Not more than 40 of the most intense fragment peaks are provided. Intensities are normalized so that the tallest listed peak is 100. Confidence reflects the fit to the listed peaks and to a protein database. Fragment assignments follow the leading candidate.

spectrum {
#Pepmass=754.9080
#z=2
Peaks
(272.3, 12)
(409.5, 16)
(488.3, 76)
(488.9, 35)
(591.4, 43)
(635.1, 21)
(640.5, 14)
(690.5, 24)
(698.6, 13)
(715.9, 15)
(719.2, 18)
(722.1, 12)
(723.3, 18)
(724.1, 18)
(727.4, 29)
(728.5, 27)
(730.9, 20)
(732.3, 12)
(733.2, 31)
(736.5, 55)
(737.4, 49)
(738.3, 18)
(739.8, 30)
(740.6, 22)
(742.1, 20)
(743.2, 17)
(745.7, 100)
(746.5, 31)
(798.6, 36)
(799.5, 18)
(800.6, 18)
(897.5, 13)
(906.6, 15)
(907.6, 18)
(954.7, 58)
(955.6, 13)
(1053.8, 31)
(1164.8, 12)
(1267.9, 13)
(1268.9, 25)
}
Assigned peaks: y5 (640.5) | y13 2+ (698.6) | y6 (727.4) | prec-H2O 2+ (745.7) | y7 (798.6) | y7 isotope (799.5) | y8 (897.5) | y9 (954.7) | y9 isotope (955.6) | y10 (1053.8) | y12 (1267.9)
First choice: LKDVVGVASSYQSR
Assignment confidence: near certain
Modifications: none; Molecular formula: C65H109N19O22; Theoretical neutral mass: 1507.7995 Da; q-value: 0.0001; Residues the ladder does not order: D3-V4, S10-R14

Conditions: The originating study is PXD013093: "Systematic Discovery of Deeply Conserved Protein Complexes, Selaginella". Source species: Selaginella moellendorffii. Experimental condition: run type: fraction series; material: green tissue; extract: native protein extract, size exclusion chromatography; fraction: SEC fraction 26. The sample was digested using trypsin. Mass spectrometer: Orbitrap Fusion Lumos. The fragment scans are low resolution (about ±0.5 m/z).